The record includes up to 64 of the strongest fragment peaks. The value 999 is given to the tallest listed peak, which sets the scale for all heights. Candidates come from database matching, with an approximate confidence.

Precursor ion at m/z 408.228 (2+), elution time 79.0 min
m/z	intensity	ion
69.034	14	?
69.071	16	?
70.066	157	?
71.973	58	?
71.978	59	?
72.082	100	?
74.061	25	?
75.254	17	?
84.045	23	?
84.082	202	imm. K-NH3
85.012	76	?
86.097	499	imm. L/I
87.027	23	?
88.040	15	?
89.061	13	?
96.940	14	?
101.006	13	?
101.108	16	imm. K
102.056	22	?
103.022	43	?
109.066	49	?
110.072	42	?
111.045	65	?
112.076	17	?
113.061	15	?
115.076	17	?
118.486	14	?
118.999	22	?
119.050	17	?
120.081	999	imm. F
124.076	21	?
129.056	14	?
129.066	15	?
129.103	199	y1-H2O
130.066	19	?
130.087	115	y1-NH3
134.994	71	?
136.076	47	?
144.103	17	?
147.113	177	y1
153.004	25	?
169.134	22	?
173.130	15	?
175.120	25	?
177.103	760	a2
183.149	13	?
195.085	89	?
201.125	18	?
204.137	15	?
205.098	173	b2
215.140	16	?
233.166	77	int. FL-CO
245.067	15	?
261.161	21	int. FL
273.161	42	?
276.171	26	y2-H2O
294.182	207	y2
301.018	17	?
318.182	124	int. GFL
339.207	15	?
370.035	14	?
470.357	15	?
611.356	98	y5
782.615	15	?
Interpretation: GFGFLFK [uncertain, 45%]
Measured neutral mass: 814.441 Da

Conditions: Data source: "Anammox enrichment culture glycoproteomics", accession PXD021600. Species listed for the study: Candidatus Kuenenia stuttgartensis and Candidatus Brocadia sapporoensis. For digestion, trypsin was used. The spectra come from Q Exactive, and fragmentation was by HCD.